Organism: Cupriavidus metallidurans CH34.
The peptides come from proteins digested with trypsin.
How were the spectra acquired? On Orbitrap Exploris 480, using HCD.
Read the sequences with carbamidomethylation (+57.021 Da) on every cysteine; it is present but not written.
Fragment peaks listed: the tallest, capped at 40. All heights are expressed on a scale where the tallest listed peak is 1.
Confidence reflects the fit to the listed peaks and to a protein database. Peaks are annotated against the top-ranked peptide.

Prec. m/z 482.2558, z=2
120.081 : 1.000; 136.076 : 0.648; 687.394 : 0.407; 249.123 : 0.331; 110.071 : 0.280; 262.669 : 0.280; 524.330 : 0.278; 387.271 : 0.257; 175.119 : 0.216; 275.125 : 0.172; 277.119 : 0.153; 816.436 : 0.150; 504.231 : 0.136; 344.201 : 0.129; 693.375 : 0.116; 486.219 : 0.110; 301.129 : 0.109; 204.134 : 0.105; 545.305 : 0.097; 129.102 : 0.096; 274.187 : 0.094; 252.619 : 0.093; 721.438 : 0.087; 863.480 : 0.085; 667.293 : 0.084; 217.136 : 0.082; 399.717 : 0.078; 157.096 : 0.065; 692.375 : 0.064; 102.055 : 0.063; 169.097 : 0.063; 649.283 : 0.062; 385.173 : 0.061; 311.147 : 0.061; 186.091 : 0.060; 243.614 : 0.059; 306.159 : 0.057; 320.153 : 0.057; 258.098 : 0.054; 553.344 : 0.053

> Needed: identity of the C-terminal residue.
R (arginine).

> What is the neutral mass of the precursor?
Taking the proton mass 1.00728 off the m/z and then multiplying by 2 gives 962.497 Da.

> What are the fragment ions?
- y1, 175.12
- y2, 274.19
- y3, 387.27
- y4, 524.33
- y4 2+, 262.67
- y5, 687.39
- y5 2+, 344.20
- y6, 816.44
- b2, 277.12
- y6-H2O 2+, 399.72
- a2, 249.12
- internal YH, 301.13
- imm(E), 102.06
- imm(H), 110.07
- imm(F), 120.08
- imm(Y), 136.08

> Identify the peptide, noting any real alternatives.
FEYHLVR
Assignment confidence: high, 99%